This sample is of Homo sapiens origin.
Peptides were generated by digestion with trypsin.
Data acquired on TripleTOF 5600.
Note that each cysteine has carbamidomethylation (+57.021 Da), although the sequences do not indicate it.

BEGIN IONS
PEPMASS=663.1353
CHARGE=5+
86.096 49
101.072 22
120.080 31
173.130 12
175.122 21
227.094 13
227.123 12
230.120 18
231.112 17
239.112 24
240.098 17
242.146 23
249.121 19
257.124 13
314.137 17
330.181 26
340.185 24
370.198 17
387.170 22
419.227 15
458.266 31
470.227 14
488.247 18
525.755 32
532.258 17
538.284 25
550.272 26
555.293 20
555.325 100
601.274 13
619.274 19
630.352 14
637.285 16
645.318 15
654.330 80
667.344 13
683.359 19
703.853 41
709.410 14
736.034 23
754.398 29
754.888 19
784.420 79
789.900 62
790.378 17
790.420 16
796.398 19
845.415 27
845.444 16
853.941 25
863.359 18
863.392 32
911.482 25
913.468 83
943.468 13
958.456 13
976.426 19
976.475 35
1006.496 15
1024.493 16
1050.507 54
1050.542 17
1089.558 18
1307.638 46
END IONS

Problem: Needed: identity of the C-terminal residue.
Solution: Arginine, written R.

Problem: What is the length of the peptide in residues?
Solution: Residue count: 30.

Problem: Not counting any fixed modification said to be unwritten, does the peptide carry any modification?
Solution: No reportable modification.

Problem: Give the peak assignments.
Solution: 555.325 y(5), 913.468 y(8), 654.330 y(12)++, 784.420 y(7), 789.900 y(15)++, 86.096 imm. L/I, 1307.638 y(12), 976.475 b(9), 863.392 b(8), 120.080 imm. F, 458.266 y(4), 754.398 y(14)++, 550.272 b(5), 330.181 b(3)-H2O, 538.284 y(5)-NH3, 853.941 y(16)++, 340.185 int(PEL), 242.146 int(IQ), 387.170 int(AMSP), 101.072 imm. Q, 175.122 y(1), 249.121 b(2), 1089.558 b(10), 231.112 b(2)-H2O, 532.258 b(5)-H2O, 1050.542 y(9), 845.444 y(16)-NH3++, 637.285 b(6), 645.318 y(12)-H2O++, 419.227 b(4), 958.456 b(9)-H2O, 257.124 int(QQ)

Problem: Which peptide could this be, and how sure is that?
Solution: FTVAMSPELIQQFLQATVSGLHETQPPSVR
P(correct): 99%

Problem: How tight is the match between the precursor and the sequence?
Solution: Calculation gives m/z 663.1477, hence an error of -18.7 ppm.

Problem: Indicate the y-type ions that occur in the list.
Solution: y1, y4, y5, y7, y8, y9, y12, y14, y15 and y16.

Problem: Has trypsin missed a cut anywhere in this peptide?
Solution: Zero missed sites.